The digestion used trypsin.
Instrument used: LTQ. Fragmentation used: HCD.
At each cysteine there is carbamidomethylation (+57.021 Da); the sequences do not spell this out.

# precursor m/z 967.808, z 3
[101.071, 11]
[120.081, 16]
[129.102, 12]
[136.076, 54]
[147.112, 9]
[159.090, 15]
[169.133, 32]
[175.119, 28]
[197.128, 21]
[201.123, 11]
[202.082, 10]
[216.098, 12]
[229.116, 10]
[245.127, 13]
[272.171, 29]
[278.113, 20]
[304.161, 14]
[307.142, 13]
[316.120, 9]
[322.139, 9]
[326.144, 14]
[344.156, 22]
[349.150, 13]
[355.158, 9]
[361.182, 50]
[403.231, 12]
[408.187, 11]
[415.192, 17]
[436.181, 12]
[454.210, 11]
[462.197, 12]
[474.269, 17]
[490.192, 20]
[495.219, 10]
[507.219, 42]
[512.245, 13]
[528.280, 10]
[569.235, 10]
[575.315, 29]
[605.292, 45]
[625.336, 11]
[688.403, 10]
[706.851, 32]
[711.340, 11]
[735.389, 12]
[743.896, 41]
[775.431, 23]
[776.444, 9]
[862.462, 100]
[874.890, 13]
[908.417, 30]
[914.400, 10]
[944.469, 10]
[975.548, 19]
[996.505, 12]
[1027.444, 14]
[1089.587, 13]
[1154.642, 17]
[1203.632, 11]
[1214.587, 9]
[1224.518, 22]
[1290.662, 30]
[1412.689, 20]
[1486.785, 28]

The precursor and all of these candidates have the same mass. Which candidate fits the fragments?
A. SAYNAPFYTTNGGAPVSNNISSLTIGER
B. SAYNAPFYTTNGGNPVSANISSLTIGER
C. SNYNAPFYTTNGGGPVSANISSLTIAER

(A)

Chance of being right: 0.99
Annotated peaks: 175.119 (y1 +R), 304.161 (y2 +E), 361.182 (y3 +G), 474.269 (y4 +I), 575.315 (y5 +T), 688.403 (y6 +L), 775.431 (y7 +S), 862.462 (y8 +S), 975.548 (y9 +I), 1089.587 (y10 +N), 1203.632 (y11 +N), 1290.662 (y12 +S), 1486.785 (y14 +PV), 743.896 (y14 2+), 322.139 (b3 +SAY), 436.181 (b4 +N), 507.219 (b5 +A), 914.400 (b8 +PFY), 344.156 (y3-NH3), 735.389 (y14-NH3 2+), 490.192 (b5-NH3), 408.187 (a4), 169.133 (internal PV-CO), 197.128 (internal PV), 201.123 (internal IS), 202.082 (internal SN), 216.098 (internal TN), 245.127 (internal PF), 278.113 (internal YN), 349.150 (internal AYN), 415.192 (internal VSNN), 512.245 (internal PVSNN), 120.081 (imm. F), 136.076 (imm. Y)